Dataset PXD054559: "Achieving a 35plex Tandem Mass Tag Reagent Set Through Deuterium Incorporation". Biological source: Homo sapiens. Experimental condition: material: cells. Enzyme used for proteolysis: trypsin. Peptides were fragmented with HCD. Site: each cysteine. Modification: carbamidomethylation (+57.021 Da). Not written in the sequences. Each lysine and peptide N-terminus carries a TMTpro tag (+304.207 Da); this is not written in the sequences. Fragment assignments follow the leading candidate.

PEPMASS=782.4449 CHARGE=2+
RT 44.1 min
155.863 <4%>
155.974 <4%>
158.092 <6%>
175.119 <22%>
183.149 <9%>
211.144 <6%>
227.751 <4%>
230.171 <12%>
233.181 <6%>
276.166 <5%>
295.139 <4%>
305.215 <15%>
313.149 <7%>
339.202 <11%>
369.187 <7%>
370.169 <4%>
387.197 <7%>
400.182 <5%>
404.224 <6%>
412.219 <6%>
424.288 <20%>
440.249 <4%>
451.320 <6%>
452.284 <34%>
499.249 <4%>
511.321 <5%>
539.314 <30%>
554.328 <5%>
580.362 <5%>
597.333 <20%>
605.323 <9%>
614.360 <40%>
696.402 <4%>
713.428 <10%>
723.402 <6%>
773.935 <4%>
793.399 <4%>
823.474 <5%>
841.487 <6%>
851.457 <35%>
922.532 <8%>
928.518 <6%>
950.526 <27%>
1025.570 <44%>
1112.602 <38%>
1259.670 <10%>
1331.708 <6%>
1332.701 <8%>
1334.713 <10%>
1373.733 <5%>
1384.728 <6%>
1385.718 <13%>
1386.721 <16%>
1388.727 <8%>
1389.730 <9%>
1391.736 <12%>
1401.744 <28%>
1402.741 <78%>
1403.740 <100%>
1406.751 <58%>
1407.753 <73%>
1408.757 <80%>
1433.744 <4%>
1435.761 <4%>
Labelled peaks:
- 175.119: y1 +R
- 276.166: y2 +T
- 404.224: y3 +Q
- 614.360: y5 +PI
- 713.428: y6 +V
- 841.487: y7 +Q
- 928.518: y8 +S
- 1025.570: y9 +P
- 1112.602: y10 +S
- 452.284: b1 +F
- 539.314: b2 +S
- 723.402: b4 +PS
- 851.457: b5 +Q
- 950.526: b6 +V
- 158.092: y1-NH3
- 387.197: y3-NH3
- 597.333: y5-NH3
- 696.402: y6-NH3
- 823.474: y7-H2O
- 424.288: a1
- 511.321: a2
- 922.532: a6
- 773.935: p-NH3 2+
- 295.139: internal PSQ-H2O
- 313.149: internal PSQ
- 339.202: internal PIQ
- 400.182: internal SPSQ
- 412.219: internal PSQV
- 440.249: internal PIQT
- 305.215: whole tag
Matches:
  FSPSQVPIQTR: 0.99
Modified residues: only the fixed ones
Elemental formula: C64[13C]7H115N17[15N]2O20
Calculated monoisotopic mass: 1562.8741 Da
Mass error: +0.7 ppm
Backbone bonds with an ion: 9 of 10
Organism: Homo sapiens